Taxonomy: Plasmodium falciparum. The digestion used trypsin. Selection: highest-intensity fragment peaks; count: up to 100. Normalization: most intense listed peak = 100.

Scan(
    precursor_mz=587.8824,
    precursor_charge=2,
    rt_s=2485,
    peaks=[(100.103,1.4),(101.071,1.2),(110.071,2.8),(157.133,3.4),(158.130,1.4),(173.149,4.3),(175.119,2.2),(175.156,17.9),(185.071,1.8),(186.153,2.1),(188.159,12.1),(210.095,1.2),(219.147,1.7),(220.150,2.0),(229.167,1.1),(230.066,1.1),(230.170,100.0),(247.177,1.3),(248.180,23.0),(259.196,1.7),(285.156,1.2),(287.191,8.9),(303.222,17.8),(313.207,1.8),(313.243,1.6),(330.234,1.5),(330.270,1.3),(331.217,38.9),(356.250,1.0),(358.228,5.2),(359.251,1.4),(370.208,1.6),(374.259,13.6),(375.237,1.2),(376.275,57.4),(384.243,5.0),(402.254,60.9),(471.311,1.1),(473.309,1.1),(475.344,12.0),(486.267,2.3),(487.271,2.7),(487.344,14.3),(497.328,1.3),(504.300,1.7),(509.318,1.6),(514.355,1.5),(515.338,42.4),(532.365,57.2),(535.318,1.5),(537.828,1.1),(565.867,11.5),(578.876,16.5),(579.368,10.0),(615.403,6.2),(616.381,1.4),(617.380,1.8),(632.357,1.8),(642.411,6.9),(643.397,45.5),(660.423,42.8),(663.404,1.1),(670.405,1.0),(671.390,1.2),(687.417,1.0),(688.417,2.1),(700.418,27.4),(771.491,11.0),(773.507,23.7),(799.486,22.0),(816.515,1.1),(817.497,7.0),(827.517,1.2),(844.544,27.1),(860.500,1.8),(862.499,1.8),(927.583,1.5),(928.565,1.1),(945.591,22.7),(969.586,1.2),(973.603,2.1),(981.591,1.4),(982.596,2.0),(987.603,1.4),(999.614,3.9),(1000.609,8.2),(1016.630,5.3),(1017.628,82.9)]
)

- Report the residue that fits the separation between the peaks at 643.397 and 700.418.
  It works out to 57.021, which fits glycine (G) (residue mass 57.021).

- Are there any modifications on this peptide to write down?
  Yes, specifically a TMT 6/10/11-plex tag on the N-terminus and a TMT 6/10/11-plex tag on K7.

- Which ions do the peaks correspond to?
  376.275 y1+, 475.344 y2+, 532.365 y3+, 660.423 y4+, 773.507 y5+, 844.544 y6+, 331.217 b1+, 402.254 b2+, 515.338 b3+, 643.397 b4+, 700.418 b5+, 799.486 b6+, 359.251 y1-NH3+, 514.355 y3-H2O+, 642.411 y4-H2O+, 827.517 y6-NH3+, 384.243 b2-H2O+, 497.328 b3-H2O+, 303.222 a1+, 374.259 a2+, 487.344 a3+, 615.403 a4+, 771.491 a6+, 578.876 prec-H2O++, 579.368 prec-NH3++, 285.156 internal QGV, 370.208 internal AIQG, 101.071 immonium Q, 230.170 intact tag

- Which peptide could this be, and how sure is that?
  [+229.1629]-TAIQGVK[+229.1629] 99%

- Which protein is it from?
  60S ribosomal protein L34 (PF3D7_0710600, Q8IBY4), residues 49 to 55.

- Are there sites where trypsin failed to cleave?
  No missed sites.

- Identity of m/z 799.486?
  The m/z 799.486 peak is b6+, meaning the first 6 residues (TAIQGV), charge 1+.